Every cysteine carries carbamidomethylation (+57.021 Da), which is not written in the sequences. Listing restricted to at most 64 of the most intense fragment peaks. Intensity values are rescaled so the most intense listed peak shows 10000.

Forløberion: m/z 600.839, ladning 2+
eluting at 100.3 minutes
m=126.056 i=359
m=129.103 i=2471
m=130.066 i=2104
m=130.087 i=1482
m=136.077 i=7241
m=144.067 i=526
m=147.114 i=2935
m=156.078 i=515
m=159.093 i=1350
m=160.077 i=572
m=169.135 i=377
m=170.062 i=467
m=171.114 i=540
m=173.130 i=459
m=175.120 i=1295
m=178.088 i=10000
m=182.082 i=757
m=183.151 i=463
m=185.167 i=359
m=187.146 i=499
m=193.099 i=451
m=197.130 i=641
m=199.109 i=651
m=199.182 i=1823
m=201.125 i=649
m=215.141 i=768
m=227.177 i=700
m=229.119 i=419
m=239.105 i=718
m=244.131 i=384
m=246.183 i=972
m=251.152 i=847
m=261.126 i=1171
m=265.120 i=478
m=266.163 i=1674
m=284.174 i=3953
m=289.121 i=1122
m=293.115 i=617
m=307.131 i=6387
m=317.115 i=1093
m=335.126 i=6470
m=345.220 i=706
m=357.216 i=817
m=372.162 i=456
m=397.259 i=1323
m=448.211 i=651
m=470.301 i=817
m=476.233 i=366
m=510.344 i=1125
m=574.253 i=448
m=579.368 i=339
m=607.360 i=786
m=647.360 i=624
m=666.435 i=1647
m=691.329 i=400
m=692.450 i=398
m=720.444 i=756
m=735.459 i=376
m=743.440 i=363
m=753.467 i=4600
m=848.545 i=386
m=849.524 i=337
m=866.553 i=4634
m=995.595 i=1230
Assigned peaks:
* 129.103 = y1-H2O
* 130.087 = y1-NH3
* 136.077 = immonium Y
* 147.114 = y1
* 173.130 = internal-LS-CO
* 178.088 = a1
* 199.182 = internal-LL-CO
* 201.125 = internal-LS
* 227.177 = internal-LL
* 244.131 = internal-SGV
* 251.152 = internal-LH
* 266.163 = y2-H2O
* 284.174 = y2
* 307.131 = a2
* 317.115 = b2-H2O
* 335.126 = b2
* 357.216 = internal-LSGV
* 397.259 = y3
* 448.211 = b3
* 510.344 = y4
* 574.253 = b5-H2O
* 666.435 = y6
* 691.329 = b6
* 735.459 = y7-H2O
* 753.467 = y7
* 848.545 = y8-H2O
* 849.524 = y8-NH3
* 866.553 = y8
* 995.595 = y9
Proposed peptide: (+42.01)-YELSGVLLHK - 85%
PTMs: acetylation on the N-terminus
Theoretical neutral mass: 1199.6550 Da
Bond coverage: 8 of 9
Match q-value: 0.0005
Measured neutral mass: 1199.663 Da
Stretches of unproven order: G5-V6

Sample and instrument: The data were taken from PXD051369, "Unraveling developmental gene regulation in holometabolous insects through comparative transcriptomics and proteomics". Sample source (organism): Bombyx mori. Sample conditions: material: whole animal; time: egg, freshly laid (white); stage: egg. Proteins were cut into peptides with trypsin. Instrument: Orbitrap Exploris 480, HCD.